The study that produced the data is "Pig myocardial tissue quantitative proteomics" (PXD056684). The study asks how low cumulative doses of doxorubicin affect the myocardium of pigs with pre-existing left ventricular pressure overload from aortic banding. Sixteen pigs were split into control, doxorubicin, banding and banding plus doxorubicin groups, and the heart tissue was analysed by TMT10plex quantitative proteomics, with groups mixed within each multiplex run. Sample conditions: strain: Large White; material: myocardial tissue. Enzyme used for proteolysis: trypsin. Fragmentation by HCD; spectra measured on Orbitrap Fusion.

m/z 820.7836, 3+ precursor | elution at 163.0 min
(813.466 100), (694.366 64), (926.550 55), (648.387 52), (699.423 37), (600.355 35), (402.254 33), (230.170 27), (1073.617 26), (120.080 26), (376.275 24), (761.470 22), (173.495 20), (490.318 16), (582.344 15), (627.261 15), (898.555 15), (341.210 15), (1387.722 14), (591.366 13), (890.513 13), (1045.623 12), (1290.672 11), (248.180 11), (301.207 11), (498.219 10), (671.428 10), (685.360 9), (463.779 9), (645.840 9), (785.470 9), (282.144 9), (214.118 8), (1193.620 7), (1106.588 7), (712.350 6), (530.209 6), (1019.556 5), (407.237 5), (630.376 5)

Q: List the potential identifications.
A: (tmt)-ATPTVNLFPPSSEELGTNK(tmt)
Estimated confidence: secure
Also possible: nothing close

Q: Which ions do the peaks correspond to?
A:
813.466 b6
694.366 y11(2+)
926.550 b7
648.387 y4
699.423 b5
600.355 b4
402.254 b2
230.170 cleaved tag
1073.617 b8
120.080 immonium F
376.275 y1
761.470 y5
490.318 y2
582.344 b4-H2O
627.261 internal-PPSSEE
898.555 a7
1387.722 y11
591.366 y3
890.513 y6
1045.623 a8
1290.672 y10
301.207 b1
498.219 internal-PPSSE
671.428 a5
685.360 y11-H2O(2+)
645.840 y10(2+)
785.470 a6
282.144 internal-PPS
214.118 internal-VN
1193.620 y9
1106.588 y8
530.209 internal-PSSEE
1019.556 y7
630.376 y4-H2O

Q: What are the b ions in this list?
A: b1, b2, b4, b5, b6, b7 and b8.

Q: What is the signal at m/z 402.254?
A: The peak at m/z 402.254 belongs to b2, i.e. the first 2 residues (AT), charge 1+.

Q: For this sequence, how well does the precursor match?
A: Calc. m/z 820.7844, error -1.0 ppm.

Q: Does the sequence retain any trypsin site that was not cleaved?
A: None present.